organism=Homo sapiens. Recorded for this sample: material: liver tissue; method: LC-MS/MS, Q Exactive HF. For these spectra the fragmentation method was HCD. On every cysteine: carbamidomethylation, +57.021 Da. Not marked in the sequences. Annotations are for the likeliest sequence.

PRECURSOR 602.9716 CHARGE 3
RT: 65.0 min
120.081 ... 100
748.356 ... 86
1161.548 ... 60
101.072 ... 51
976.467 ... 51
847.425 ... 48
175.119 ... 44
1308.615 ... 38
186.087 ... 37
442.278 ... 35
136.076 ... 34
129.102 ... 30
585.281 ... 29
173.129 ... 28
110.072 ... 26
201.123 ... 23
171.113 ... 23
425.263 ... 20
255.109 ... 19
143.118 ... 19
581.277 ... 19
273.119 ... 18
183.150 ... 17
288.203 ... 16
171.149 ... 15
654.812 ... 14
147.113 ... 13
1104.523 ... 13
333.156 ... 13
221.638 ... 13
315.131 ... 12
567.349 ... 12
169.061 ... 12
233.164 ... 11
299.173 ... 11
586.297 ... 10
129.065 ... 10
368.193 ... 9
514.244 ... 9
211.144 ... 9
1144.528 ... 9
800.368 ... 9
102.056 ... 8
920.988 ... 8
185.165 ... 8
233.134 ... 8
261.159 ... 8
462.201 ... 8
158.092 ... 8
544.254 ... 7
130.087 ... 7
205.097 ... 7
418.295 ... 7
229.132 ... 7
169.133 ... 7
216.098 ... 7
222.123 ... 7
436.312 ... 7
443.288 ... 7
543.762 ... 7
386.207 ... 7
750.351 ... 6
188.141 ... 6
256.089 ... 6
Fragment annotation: 175.119 -> y1+ +R, 288.203 -> y2+ +L, 425.263 -> y3+ +H, 748.356 -> y5+ +YC, 847.425 -> y6+ +V, 976.467 -> y7+ +E, 1104.523 -> y8+ +Q, 1161.548 -> y9+ +G, 581.277 -> y9++, 1308.615 -> y10+ +F, 654.812 -> y10++, 171.113 -> b2+ +IG, 299.173 -> b3+ +Q, 386.207 -> b4+ +S, 158.092 -> y1-NH3+, 543.762 -> y8-H2O++, 544.254 -> y8-NH3++, 1144.528 -> y9-NH3+, 368.193 -> b4-H2O+, 143.118 -> a2+, 173.129 -> internal SL-CO, 186.087 -> internal GQ, 201.123 -> internal SL, 205.097 -> internal FG, 216.098 -> internal QS, 233.164 -> internal LF-CO, 255.109 -> internal GQS-H2O, 261.159 -> internal LF, 273.119 -> internal GQS, 315.131 -> internal GQE, 333.156 -> internal FGQ, 462.201 -> internal FGQE, 101.072 -> imm. Q, 102.056 -> imm. E, 110.072 -> imm. H, 120.081 -> imm. F, 136.076 -> imm. Y
Top hit: IGQSLFGQEVYCHLR, probability 0.99
PTMs: only the fixed ones; Formula: C80H123N23O23S; Matched intensity: 75%; Source protein: Cytosolic 10-formyltetrahydrofolate dehydrogenase (ALDH1L1, O75891); Protein's organism: Homo sapiens; Neutral mass: 1805.893 Da